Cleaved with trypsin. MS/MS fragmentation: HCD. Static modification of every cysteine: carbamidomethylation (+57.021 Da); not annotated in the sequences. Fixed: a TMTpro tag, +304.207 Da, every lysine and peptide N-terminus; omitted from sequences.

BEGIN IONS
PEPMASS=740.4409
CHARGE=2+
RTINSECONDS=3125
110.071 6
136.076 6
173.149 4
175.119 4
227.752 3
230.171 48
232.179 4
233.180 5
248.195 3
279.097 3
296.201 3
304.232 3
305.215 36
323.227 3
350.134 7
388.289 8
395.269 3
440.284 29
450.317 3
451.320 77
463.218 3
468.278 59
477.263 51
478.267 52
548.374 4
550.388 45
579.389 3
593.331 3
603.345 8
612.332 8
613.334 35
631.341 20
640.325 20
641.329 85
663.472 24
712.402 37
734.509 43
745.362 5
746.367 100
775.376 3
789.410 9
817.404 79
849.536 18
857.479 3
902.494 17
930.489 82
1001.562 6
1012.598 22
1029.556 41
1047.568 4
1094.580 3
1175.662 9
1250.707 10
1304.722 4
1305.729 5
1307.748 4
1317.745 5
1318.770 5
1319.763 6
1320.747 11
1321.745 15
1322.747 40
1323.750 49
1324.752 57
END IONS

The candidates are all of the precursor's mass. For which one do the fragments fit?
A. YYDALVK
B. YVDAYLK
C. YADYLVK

YYDALVK, labeled A.

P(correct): 99%
Fragment ions:
136.076  immonium Y
279.097  int(YD)
305.215  whole tag
350.134  int(YDA)
440.284  a1+
451.320  y1+
463.218  int(YDAL)
468.278  b1+
550.388  y2+
603.345  a2+
613.334  b2-H2O+
631.341  b2+
663.472  y3+
734.509  y4+
746.367  b3+
789.410  a4+
817.404  b4+
849.536  y5+
902.494  a5+
930.489  b5+
1001.562  a6+
1012.598  y6+
1029.556  b6+